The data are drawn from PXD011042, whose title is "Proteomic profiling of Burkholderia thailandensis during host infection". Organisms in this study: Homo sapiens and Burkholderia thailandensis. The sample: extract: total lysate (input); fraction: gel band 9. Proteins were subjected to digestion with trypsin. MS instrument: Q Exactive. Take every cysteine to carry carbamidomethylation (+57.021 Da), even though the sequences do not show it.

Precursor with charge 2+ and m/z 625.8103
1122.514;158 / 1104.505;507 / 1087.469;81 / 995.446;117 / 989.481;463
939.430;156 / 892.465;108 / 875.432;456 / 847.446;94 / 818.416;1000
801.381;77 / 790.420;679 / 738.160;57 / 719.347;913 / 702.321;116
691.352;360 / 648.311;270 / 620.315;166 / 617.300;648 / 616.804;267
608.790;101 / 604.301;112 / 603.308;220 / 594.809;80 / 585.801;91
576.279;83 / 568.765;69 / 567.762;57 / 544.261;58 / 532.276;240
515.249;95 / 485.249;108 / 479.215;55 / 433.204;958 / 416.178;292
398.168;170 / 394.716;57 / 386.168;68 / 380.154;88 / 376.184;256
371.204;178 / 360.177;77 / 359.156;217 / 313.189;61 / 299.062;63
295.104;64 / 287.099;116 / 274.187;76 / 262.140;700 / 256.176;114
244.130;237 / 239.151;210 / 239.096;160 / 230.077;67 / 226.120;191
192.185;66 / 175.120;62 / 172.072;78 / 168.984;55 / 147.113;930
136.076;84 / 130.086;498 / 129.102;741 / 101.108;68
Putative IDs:
1. VRDNYAVGNDK (99%)
Monoisotopic mass: 1249.6051 Da
Precursor mass error: +0.7 ppm
Intensity explained: 86%
Backbone bonds with an ion: 10 of 10
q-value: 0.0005
Taxon: Burkholderia thailandensis
Peak annotations: 147.113 (y1), 262.140 (y2), 376.184 (y3), 433.204 (y4), 532.276 (y5), 603.308 (y6), 995.446 (y9), 576.279 (y10^2), 256.176 (b2), 371.204 (b3), 485.249 (b4), 648.311 (b5), 719.347 (b6), 360.177 (b6^2), 818.416 (b7), 875.432 (b8), 989.481 (b9), 1104.505 (b10), 129.102 (y1-H2O), 130.086 (y1-NH3), 244.130 (y2-H2O), 359.156 (y3-NH3), 416.178 (y4-NH3), 515.249 (y5-NH3), 567.762 (y10-NH3^2), 239.151 (b2-NH3), 702.321 (b6-NH3), 801.381 (b7-NH3), 1087.469 (b10-NH3), 620.315 (a5), 691.352 (a6), 790.420 (a7), 847.446 (a8), 616.804 (p-H2O^2), 617.300 (p-NH3^2), 172.072 (internal GN), 230.077 (internal DN), 287.099 (internal GND), 386.168 (internal VGND), 101.108 (imm. K), 136.076 (imm. Y)